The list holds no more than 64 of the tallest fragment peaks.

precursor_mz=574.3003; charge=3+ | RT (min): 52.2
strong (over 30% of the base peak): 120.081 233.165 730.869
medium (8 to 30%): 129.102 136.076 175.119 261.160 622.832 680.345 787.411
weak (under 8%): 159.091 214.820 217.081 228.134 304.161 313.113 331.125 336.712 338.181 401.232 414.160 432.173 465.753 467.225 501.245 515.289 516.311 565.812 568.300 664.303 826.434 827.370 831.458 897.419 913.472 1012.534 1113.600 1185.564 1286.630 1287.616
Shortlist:
1. FITDNTVEERIVER [near certain, 99%]
Mods: none; Calculated monoisotopic mass: 1719.8792 Da; Error: -0.1 ppm; Explained intensity: 87%; Bond coverage: 12 of 13; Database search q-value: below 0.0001; Protein: SWI/SNF-related matrix-associated actin-dependent regulator of chromatin subfamily A member 5 (Smarca5, Q91ZW3); Protein positions: 606-619; Taxon: Mus musculus; Measured neutral mass: 1719.879 Da
Ions assigned:
y12^2	730.869
Imm-F	120.081
a2	233.165
y10^2	622.832
y1	175.119
b2	261.160
y11^2	680.345
y13^2	787.411
y6^2	401.232
y7-NH3	913.472
int TD	217.081
y9^2	565.812
y8^2	515.289
y8-NH3	1012.534
y7^2	465.753
y4	516.311
int TDN	331.125
int TDNT	432.173
precursor-H2O^3	568.300
y5^2	336.712
y2	304.161
int TDN-H2O	313.113
Apparently also in the isolation window: VHTELMGEYYYYR, 3+, precursor 575.26. Ions: b3 338.181, b4 467.225, y3 501.245, y4 664.303, y5 827.370

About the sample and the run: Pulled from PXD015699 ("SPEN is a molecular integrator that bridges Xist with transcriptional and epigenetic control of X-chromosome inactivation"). Material from Mus musculus was analysed. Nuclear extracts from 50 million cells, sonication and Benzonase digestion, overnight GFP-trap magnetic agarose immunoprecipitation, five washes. Sample conditions: material: nuclear extract; extract: GFP-trap immunoprecipitate. Proteolytic enzyme: trypsin. The instrument in this experiment was Q Exactive HF-X; ions were fragmented by HCD.